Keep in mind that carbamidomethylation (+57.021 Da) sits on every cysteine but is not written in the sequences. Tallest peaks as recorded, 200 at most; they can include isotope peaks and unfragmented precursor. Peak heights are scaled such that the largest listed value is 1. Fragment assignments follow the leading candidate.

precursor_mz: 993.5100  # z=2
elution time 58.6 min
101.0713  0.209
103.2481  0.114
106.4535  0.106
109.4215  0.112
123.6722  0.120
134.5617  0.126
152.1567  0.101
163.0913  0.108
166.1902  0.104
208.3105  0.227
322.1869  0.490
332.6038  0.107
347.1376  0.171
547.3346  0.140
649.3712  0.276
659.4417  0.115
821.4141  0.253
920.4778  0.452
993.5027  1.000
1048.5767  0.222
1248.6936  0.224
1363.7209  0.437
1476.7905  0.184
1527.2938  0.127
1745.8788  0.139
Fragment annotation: 322.1869 [y2], 649.3712 [y5], 821.4141 [y7], 920.4778 [y8], 1048.5767 [y9], 1248.6936 [y11], 1363.7209 [y12], 1476.7905 [y13], 347.1376 [b3], 993.5027 [precursor++], 101.0713 [imm(Q)]
Sequence: MSQYLDSLKVGDVVEFR
How sure: strong, 90%
Monoisotopic mass: 1984.9928 Da | Matched intensity: 69% | Cleavages seen: 9 of 16 | Organism: Homo sapiens | Precursor neutral mass: 1985.005 Da | Residues the ladder does not order: M1-Q3, S7-L8, G11-D12, V13-E15, F16-R17

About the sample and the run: This sample is of Homo sapiens origin. Sample details: run type: fraction series; material: kidney cortex biopsy, pooled; fraction: gel slice 17. Proteins were digested with trypsin. The data come from Q Exactive HF.